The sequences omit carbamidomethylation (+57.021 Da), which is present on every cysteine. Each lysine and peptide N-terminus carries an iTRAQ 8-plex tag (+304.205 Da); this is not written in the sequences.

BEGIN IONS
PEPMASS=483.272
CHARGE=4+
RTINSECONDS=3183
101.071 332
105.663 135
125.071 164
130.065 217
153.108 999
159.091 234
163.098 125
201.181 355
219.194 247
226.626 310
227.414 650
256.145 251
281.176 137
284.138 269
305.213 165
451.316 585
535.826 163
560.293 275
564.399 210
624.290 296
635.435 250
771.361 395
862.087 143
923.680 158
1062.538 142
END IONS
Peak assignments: 101.071 = imm Q, 159.091 = imm W, 305.213 = intact tag, 451.316 = y1, 560.293 = b3-CH4SO, 564.399 = y2, 624.290 = b3, 635.435 = y3, 771.361 = b4
ID: M(+15.99)GDFPWQIAIK
ID confidence: almost certain
Mods: oxidation on M1 | Formula: C76[13C]14H140N20[15N]2O22S | Theoretical neutral mass: 1929.0644 Da | Intensity explained: 38% | Bond coverage: 5 of 10 | Measured neutral mass: 1929.059 Da | Order not shown by the fragments: M1-D3, P5-I8

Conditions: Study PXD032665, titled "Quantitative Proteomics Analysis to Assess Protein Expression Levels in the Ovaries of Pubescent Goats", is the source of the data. Taxon: Capra hircus. Sample details: strain: Anhui white goat; material: ovary; itraq mix: prepubertal and pubertal ovaries. Digest: trypsin. Spectra were acquired on Q Exactive HF.